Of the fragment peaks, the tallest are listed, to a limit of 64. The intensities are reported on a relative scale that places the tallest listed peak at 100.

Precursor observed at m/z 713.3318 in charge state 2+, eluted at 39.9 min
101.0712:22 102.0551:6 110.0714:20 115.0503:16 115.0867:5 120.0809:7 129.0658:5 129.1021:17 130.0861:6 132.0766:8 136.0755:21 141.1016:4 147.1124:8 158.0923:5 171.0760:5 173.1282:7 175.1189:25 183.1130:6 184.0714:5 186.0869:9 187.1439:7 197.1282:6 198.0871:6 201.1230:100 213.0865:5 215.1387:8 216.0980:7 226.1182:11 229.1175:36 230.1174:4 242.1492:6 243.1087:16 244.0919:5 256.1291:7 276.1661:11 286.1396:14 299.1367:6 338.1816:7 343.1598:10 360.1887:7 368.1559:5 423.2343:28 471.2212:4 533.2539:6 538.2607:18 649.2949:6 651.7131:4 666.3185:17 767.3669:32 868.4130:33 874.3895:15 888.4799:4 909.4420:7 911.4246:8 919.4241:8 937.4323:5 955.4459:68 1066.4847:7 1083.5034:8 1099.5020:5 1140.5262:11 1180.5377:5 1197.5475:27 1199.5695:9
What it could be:
#1 DLGGQSTTQDFTR - almost certain, 99%
Monoisotopic mass: 1424.6532 Da; Error: -2.9 ppm; Matched intensity: 68%; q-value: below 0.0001; Neutral mass: 1424.649 Da
Fragment annotation: {"Imm-Q": 101.0712, "int(GG)": 115.0503, "Imm-F": 120.0809, "y1-NH3": 158.0923, "y1": 175.1189, "int(GQ)": 186.0869, "int(QS-H2O)": 198.0871, "a2": 201.1230, "int(QS)": 216.0980, "b2": 229.1175, "int(GGQ)": 243.1087, "int(QD)": 244.0919, "y2": 276.1661, "b3": 286.1396, "b4": 343.1598, "y3": 423.2343, "b5": 471.2212, "y9-H2O²⁺": 533.2539, "y4": 538.2607, "y5-NH3": 649.2949, "y5": 666.3185, "y6": 767.3669, "y7": 868.4130, "y8-H2O": 937.4323, "y8": 955.4459, "y9-NH3": 1066.4847, "y9": 1083.5034, "y10": 1140.5262, "y11": 1197.5475}

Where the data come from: Organism of origin: Drosophila melanogaster. Peptides were produced with trypsin as the protease. Acquisition details: instrument Q Exactive, fragmentation HCD.